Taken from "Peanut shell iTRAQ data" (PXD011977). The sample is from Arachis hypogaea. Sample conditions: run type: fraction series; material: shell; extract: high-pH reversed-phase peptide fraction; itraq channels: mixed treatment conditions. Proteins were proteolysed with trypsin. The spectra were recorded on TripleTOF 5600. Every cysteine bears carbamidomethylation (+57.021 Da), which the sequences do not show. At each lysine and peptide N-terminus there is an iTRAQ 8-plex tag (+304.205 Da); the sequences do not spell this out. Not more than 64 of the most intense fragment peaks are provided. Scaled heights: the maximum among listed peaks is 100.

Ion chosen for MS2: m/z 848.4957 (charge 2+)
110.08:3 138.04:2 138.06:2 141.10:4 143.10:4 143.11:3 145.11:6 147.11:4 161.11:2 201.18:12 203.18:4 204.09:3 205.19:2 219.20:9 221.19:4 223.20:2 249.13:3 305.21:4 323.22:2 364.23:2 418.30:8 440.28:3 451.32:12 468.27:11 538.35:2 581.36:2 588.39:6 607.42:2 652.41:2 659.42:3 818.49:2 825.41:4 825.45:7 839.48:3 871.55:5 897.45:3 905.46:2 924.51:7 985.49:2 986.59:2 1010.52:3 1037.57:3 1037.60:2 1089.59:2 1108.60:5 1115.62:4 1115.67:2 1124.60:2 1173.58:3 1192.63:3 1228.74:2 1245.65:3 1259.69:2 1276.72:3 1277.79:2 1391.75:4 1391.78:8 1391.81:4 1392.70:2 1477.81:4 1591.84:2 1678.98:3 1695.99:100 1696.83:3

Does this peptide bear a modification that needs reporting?
No, there is none to report.

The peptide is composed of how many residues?
Residue count: 9.

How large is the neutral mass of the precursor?
That works out to 1694.977 Da: (m/z − 1.00728) × 2.

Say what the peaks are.
precursor = 1695.99, y1 = 451.32, b1 = 468.27, b4 = 825.45, b5 = 924.51, y2 = 588.39, y5 = 871.55, y7 = 1115.62, y3 = 659.42, precursor-H2O 2+ = 839.48, b6 = 1037.57, a1 = 440.28, y6 = 986.59, y8 = 1228.74, b2 = 581.36

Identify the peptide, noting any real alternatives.
YLEDVLAHK, probability 0.99

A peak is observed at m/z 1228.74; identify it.
m/z 1228.74 represents y8, namely the last 8 residues (LEDVLAHK), charge 1+.